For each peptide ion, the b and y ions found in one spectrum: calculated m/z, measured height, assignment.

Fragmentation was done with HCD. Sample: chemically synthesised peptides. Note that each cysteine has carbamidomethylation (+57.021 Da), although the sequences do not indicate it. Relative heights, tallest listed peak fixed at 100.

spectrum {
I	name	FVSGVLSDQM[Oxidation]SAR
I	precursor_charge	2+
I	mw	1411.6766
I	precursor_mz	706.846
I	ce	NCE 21
175.12[4] "y1"
246.16[2] "y2"
247.14[36] "b2"
333.19[7] "y3"
334.18[13] "b3"
391.20[21] "b4"
462.22[6] "y8++"
480.22[4] "y4"
490.27[41] "b5"
511.75[3] "y9++"
540.26[3] "y10++"
583.78[66] "y11++"
603.35[26] "b6"
608.28[10] "y5"
633.31[5] "y12++"
690.38[6] "b7"
723.31[24] "y6"
805.41[4] "b8"
810.34[86] "y7"
923.43[100] "y8"
933.47[2] "b9"
1022.49[8] "y9"
1079.52[18] "y10"
1080.50[9] "b10"
1166.55[59] "y11"
1167.54[29] "b11"
1238.57[2] "b12"
}

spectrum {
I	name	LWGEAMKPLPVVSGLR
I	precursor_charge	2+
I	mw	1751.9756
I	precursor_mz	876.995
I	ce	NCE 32
175.12[10] "y1"
288.20[2] "y2"
300.17[10] "b2"
345.22[1] "y3"
357.19[4] "b3"
432.26[2] "y4"
486.23[3] "b4"
531.32[2] "y5"
533.34[3] "y10++"
557.27[5] "b5"
634.38[3] "y12++"
688.31[5] "b6"
698.90[2] "y13++"
727.45[17] "y7"
816.41[4] "b7"
820.45[7] "y15++"
840.53[3] "y8"
913.46[1] "b8"
937.58[100] "y9"
1026.54[1] "b9"
1065.68[19] "y10"
1196.72[14] "y11"
1267.76[10] "y12"
1396.80[3] "y13"
1453.82[11] "y14"
1465.79[1] "b14"
}

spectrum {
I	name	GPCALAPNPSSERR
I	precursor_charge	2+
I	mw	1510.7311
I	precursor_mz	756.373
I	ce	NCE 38
155.08[38] "b2"
175.12[88] "y1"
315.11[96] "b3"
331.22[42] "y2"
386.15[88] "b4"
471.74[38] "y8++"
499.23[42] "b5"
507.26[33] "y9++"
563.80[21] "y10++"
570.27[29] "b6"
599.32[21] "y11++"
727.86[25] "y13++"
731.38[21] "y6"
942.48[100] "y8"
1013.51[38] "y9"
1126.60[17] "y10"
1337.63[17] "b13"
}

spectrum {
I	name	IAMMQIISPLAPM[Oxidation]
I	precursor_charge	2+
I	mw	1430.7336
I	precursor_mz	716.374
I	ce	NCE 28
166.05[4] "y1"
263.11[100] "y2"
316.17[2] "b3"
334.14[8] "y3"
544.28[6] "y5"
575.27[6] "b5"
631.31[7] "y6"
688.35[9] "b6"
801.44[4] "b7"
888.47[3] "b8"
985.54[2] "y9"
1098.60[2] "b10"
1169.64[3] "b11"
}

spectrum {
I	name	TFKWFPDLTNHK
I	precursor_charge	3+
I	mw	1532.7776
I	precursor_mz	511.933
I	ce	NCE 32
147.11[23] "y1"
249.12[21] "b2"
250.13[6] "y4++"
282.15[2] "b4++"
284.17[35] "y2"
306.68[19] "y5++"
355.69[2] "b5++"
364.19[3] "y6++"
377.22[16] "b3"
398.21[25] "y3"
404.21[13] "b6++"
412.72[75] "y7++"
461.73[6] "b7++"
486.25[8] "y8++"
499.26[72] "y4"
563.30[47] "b4"
579.29[7] "y9++"
612.35[76] "y5"
625.81[2] "b10++"
643.34[28] "y10++"
694.34[2] "b11++"
710.37[80] "b5"
716.87[5] "y11++"
727.37[74] "y6"
807.42[19] "b6"
824.43[100] "y7"
922.45[16] "b7"
971.49[21] "y8"
1035.53[1] "b8"
1157.57[17] "y9"
}

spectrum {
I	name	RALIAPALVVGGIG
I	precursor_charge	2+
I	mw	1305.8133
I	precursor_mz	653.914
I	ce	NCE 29
189.12[17] "y2"
246.14[5] "y3"
303.17[10] "y4"
347.22[9] "b7++"
402.23[13] "y5"
403.77[50] "b8++"
453.30[100] "b9++"
454.31[7] "b4"
501.30[3] "y6"
502.83[41] "b10++"
525.35[16] "b5"
531.35[40] "b11++"
559.86[17] "b12++"
616.40[1] "b13++"
693.44[17] "b7"
782.48[3] "y9"
806.52[57] "b8"
905.59[65] "b9"
1004.66[24] "b10"
1061.68[12] "b11"
1118.70[64] "b12"
}

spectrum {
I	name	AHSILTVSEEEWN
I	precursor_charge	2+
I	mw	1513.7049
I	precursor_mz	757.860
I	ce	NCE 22
133.06[27] "y1"
209.10[4] "b2"
296.14[3] "b3"
319.14[62] "y2"
409.22[6] "b4"
448.18[8] "y3"
522.30[20] "b5"
534.27[8] "b10++"
577.23[8] "y4"
598.79[22] "b11++"
623.35[12] "b6"
691.83[34] "b12++"
706.27[5] "y5"
722.42[37] "b7"
793.30[26] "y6"
809.45[9] "b8"
892.37[7] "y7"
938.49[10] "b9"
993.42[8] "y8"
1067.54[22] "b10"
1106.50[4] "y9"
1196.58[100] "b11"
1382.66[12] "b12"
}

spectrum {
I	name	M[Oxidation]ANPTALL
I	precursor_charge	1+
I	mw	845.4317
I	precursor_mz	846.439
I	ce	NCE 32
219.08[100] "b2"
245.19[6] "y2"
316.22[4] "y3"
333.12[94] "b3"
430.18[5] "b4"
514.32[93] "y5"
531.22[15] "b5"
602.26[29] "b6"
628.37[5] "y6"
715.34[31] "b7"
}

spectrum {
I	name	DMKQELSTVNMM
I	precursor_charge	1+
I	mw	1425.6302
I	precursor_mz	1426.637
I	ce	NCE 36
247.07[9] "b2"
281.10[6] "y2"
375.17[35] "b3"
395.14[6] "y3"
503.23[87] "b4"
632.27[100] "b5"
745.35[72] "b6"
832.39[28] "b7"
933.43[17] "b8"
1032.50[19] "b9"
1146.55[16] "b10"
1180.57[4] "y10"
1277.59[8] "b11"
1311.61[3] "y11"
}

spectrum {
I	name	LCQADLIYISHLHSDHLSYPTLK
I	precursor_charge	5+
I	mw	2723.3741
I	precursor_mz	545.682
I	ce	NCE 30
147.11[29] "y1"
260.20[17] "y2"
274.12[23] "b2"
402.18[16] "b3"
458.30[34] "y4"
473.22[10] "b4"
479.77[11] "y8++"
516.60[14] "y13+++"
545.61[46] "y14+++"
580.80[10] "y10++"
583.31[39] "y15+++"
588.24[60] "b5"
621.36[11] "y5"
637.66[100] "y16+++"
649.33[19] "y11++"
675.36[17] "y17+++"
701.33[54] "b6"
705.87[21] "y12++"
708.39[44] "y6"
774.40[14] "y13++"
817.92[83] "y14++"
821.48[19] "y7"
874.46[27] "y15++"
955.99[11] "y16++"
958.54[10] "y8"
1160.59[11] "y10"
1297.65[4] "y11"
}

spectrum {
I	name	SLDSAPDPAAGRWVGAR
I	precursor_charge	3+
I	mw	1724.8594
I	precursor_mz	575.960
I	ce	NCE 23
201.12[15] "b2"
316.15[8] "b3"
403.18[2] "b4"
474.22[6] "b5"
520.79[24] "y10++"
578.30[1] "y11++"
626.83[100] "y12++"
662.35[13] "y13++"
705.87[30] "y14++"
763.38[84] "y15++"
}